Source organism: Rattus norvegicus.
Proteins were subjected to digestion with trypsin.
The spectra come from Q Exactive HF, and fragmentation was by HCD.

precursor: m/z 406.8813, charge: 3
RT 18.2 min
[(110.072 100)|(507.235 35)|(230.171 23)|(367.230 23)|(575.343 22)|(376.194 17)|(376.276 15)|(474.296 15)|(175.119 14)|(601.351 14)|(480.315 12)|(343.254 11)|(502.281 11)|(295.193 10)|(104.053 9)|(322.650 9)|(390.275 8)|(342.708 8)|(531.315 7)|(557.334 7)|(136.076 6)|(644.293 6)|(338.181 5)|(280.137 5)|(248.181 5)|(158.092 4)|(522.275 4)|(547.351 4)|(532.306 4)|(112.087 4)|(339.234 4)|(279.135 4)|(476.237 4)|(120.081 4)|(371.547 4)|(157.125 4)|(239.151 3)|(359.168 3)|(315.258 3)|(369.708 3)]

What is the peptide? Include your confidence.
[+229.1629]-LMTHMNSR
Assignment confidence: firm, 99%

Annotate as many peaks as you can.
imm H 110.072
y4 507.235
cleaved tag 230.171
b3 575.343
y3 376.194
b2 474.296
y1 175.119
b1 343.254
imm M 104.053
y5^2 322.650
b3-18 557.334
y5 644.293
y1-17 158.092
a3 547.351
imm R-17 112.087
y3-17 359.168
a1 315.258

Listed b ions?
b1, b2 and b3.

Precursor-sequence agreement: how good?
Error +0.7 ppm vs. calculated m/z 406.8810.

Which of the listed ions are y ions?
y1, y3, y4 and y5.